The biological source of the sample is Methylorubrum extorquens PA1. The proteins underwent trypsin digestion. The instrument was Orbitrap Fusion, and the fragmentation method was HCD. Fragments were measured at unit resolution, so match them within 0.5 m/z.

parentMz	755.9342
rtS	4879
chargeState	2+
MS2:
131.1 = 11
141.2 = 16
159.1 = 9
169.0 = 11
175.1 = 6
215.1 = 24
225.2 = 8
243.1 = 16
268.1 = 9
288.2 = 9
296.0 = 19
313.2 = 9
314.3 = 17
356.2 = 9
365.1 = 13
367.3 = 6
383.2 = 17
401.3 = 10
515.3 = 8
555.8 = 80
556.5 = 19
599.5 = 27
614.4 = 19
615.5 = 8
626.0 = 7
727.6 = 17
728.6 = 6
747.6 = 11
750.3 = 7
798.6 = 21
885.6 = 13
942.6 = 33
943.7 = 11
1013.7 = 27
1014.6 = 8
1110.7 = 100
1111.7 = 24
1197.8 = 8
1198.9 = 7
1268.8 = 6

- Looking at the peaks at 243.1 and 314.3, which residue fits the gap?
  The observed gap, 71.2, agrees with the residue mass of alanine (A), 71.0.

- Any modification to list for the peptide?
  Modifications to report: none.

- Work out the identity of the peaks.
  175.1 = y1 +R, 288.2 = y2 +I, 515.3 = y4 +NL, 614.4 = y5 +V, 727.6 = y6 +L, 798.6 = y7 +A, 885.6 = y8 +S, 942.6 = y9 +G, 1013.7 = y10 +A, 1110.7 = y11 +P, 555.8 = y11++, 1197.8 = y12 +S, 599.5 = y12++, 1268.8 = y13 +A, 243.1 = b2 +EL, 314.3 = b3 +A, 626.0 = y13-H2O++, 225.2 = b2-H2O, 383.2 = b4-H2O, 215.1 = a2, 401.3 = b4 or y3, 615.5 = y5 iso1, 728.6 = y6 iso1, 943.7 = y9 iso1, 1014.6 = y10 iso1, 1111.7 = y11 iso1, 1198.9 = y12 iso1

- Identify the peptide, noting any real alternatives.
  ELASPAGSALVNLIR 99%

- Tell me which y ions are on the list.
  y1, y2, y4, y5, y6, y7, y8, y9, y10, y11, y12 and y13.